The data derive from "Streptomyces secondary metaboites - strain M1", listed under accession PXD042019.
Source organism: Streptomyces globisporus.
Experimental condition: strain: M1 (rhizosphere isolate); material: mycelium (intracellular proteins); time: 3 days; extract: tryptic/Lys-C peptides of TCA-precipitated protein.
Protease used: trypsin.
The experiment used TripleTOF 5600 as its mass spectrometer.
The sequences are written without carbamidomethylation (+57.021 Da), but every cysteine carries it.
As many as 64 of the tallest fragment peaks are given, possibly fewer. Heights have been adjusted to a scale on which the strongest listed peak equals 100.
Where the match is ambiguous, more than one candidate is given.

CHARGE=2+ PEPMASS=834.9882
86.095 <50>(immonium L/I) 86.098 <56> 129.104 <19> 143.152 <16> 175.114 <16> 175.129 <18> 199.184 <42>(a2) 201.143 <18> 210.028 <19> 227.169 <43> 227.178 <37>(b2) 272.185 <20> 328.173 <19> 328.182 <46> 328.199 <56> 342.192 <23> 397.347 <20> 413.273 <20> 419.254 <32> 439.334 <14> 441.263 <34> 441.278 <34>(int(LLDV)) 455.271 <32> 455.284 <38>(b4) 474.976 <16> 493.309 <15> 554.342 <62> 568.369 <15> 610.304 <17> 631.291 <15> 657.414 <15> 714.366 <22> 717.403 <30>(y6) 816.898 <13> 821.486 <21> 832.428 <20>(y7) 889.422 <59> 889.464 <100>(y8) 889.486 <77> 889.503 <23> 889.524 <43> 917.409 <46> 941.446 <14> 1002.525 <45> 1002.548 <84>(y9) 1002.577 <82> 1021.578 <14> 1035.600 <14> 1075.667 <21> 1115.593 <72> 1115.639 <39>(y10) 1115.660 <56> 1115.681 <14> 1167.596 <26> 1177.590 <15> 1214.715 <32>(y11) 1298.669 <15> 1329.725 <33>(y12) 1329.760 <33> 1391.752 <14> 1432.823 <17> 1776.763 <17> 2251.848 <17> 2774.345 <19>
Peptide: LLLDVLLGDANLFPR
Est. probability: 0.99
Modifications: none; Calculated monoisotopic mass: 1667.9610 Da; Error: +0.5 ppm; Backbone bonds with an ion: 8 of 14; From protein: Glucose-6-phosphate 1-dehydrogenase (zwf, A0A927GNP7); Protein positions: 445-459; Observed mass: 1667.962 Da